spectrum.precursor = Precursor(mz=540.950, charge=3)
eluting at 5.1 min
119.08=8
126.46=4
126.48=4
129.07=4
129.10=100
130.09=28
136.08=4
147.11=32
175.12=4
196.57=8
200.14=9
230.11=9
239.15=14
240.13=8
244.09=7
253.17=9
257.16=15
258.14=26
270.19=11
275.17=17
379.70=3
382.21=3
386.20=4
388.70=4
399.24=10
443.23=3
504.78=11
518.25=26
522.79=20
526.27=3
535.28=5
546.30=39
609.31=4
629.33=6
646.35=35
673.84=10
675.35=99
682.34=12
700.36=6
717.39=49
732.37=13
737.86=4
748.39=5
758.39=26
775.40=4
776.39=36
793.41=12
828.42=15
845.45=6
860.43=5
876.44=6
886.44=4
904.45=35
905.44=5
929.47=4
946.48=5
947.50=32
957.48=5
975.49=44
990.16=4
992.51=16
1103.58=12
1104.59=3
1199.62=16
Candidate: LREFETQAKNEQK, probability 0.99
Chemical formula: C69H113N21O24; Explained intensity: 83%; Cleavages seen: 11 of 12; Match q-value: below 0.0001; Taxon: Sordaria macrospora; Observed mass: 1619.828 Da
Ions assigned: y1 147.11 | y2 275.17 | y4 518.25 | y5 646.35 | y6 717.39 | y7 845.45 | y8 946.48 | b2 270.19 | b3 399.24 | b4 546.30 | b5 675.35 | b6 776.39 | b6++ 388.70 | b7 904.45 | b8 975.49 | b9 1103.58 | b10++ 609.31 | b11++ 673.84 | b12++ 737.86 | y1-H2O 129.10 | y1-NH3 130.09 | y2-H2O 257.16 | y2-NH3 258.14 | y3-H2O 386.20 | y5-NH3 629.33 | y6-NH3 700.36 | y7-NH3 828.42 | y8-NH3 929.47 | b2-NH3 253.17 | b3-NH3 382.21 | b6-H2O 758.39 | b6-H2O++ 379.70 | b7-H2O 886.44 | b8-H2O 957.48 | b10-H2O 1199.62 | a6 748.39 | a8 947.50 | prec-NH3+++ 535.28 | internal-AK 200.14 | internal-TQ 230.11 | internal-NE 244.09 | internal-AKNE 443.23

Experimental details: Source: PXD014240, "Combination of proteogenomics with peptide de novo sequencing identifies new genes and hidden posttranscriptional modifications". This one is from Sordaria macrospora. Proteogenomics study refining the genome annotation of the model fungus Sordaria macrospora by combining database searches, six-frame translation and de novo peptide sequencing. Wild-type mycelium was grown in different media (BMM, CM, SWG) and for different times (2 to 7 days) to cover developmental and physiological states, including detection of A-to-I RNA editing events. Recorded for this sample: strain: R19027 (wild type); genotype: wild type; genome: PRJNA391581; material: mycelium; time: 7 days; medium: BMM liquid medium; method: trypsin digestion, pH 8. Digestion enzyme: trypsin.